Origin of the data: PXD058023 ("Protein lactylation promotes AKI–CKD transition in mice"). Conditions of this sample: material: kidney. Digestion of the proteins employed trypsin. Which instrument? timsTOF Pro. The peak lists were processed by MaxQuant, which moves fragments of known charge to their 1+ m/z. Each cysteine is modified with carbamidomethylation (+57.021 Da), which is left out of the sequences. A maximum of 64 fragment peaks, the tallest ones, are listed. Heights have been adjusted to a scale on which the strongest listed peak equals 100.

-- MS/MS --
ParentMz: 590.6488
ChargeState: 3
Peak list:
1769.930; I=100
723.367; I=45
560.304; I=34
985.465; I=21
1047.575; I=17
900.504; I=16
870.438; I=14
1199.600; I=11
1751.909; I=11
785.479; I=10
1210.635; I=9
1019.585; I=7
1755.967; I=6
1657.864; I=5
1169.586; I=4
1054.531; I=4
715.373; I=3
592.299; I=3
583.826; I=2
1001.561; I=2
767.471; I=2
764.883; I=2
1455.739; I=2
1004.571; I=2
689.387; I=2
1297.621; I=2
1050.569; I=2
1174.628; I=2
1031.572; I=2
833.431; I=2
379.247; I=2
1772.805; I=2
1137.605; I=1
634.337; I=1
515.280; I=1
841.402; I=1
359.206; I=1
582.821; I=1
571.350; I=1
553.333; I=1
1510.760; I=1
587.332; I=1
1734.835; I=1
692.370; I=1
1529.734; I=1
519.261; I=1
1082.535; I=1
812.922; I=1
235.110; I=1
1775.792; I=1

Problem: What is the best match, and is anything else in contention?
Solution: IKETVK(hib)DFYGENIK (90%)

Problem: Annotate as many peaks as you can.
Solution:
  515.280 b8-18^2
  553.333 b5-18
  560.304 y5
  571.350 b5
  634.337 b10^2
  723.367 y6
  764.883 y12^2
  767.471 b6-18
  785.479 b6
  870.438 y7
  900.504 b7
  985.465 y8
  1019.585 a8
  1047.575 b8
  1199.600 y9
  1210.635 b9
  1510.760 b12
  1769.930 p

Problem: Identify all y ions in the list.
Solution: y5, y6, y7, y8, y9 and y12.